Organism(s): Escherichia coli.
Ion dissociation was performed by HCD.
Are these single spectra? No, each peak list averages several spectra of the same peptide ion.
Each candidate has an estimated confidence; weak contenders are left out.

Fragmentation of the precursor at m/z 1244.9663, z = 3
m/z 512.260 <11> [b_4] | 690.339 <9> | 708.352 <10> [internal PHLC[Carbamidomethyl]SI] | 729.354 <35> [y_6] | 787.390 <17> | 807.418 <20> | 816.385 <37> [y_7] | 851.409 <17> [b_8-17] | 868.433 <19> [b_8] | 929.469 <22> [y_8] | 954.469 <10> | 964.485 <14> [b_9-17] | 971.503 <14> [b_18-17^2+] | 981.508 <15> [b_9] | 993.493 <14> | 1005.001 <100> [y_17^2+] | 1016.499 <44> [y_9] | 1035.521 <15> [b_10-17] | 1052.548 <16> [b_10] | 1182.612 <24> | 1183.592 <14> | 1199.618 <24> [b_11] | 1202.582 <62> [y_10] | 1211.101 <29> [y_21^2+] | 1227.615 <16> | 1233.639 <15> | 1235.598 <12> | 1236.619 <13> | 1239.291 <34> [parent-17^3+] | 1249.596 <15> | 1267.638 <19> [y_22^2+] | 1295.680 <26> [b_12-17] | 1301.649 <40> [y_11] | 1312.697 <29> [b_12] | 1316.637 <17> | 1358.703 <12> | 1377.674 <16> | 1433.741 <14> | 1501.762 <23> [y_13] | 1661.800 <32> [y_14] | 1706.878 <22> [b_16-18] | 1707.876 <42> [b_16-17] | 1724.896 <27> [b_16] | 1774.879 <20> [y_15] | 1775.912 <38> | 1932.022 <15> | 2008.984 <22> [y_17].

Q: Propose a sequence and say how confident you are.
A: QVFHGEGILAFLPLSDPHLC[Carbamidomethyl]SIVWSLSPEEAQR
Est. probability: 99%

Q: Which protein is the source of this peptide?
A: 2-octaprenylphenol hydroxylase (ubiI, P25535), residues 204 to 236.

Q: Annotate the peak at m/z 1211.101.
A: You are looking at y_21^2+ at m/z 1211.101, which corresponds to the last 21 residues (PLSDPHLCSIVWSLSPEEAQR), charge 2+.

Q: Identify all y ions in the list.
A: y6, y7, y8, y9, y10, y11, y13, y14, y15, y17, y21 and y22.